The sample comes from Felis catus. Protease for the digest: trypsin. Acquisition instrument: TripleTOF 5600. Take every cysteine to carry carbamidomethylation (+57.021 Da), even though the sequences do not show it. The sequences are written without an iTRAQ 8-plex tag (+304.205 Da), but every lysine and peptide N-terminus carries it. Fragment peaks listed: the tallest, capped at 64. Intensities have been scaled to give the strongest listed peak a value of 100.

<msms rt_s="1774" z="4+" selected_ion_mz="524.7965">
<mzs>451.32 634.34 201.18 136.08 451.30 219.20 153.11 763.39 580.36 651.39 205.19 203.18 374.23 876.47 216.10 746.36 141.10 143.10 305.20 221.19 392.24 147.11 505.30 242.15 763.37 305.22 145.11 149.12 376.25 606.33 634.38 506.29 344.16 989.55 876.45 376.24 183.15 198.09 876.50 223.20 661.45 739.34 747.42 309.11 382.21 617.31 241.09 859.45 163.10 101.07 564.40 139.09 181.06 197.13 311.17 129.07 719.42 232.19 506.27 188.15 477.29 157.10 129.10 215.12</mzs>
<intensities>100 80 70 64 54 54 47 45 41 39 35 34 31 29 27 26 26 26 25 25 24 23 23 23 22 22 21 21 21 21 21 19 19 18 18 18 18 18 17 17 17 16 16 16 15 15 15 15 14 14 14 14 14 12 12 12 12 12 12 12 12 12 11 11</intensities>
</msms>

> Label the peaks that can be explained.
y4-NH3++ = 374.23; b1+ = 392.24; y1+ = 451.32; b2+ = 506.29; y2+ = 580.36; b3-NH3+ = 617.31; b3+ = 634.34; y3-NH3+ = 634.38; y3+ = 651.39; b4-NH3+ = 746.36; b4+ = 763.39; b5-NH3+ = 859.45; b5+ = 876.47; b6+ = 989.55

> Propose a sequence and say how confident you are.
SNQELLQSQLAEK (99%)

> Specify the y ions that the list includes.
y1, y2 and y3.

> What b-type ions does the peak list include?
b1, b2, b3, b4, b5 and b6.

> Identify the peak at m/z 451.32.
What appears at m/z 451.32 is y1+, namely the last residue (K), charge 1+.

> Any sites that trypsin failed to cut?
The peptide contains none.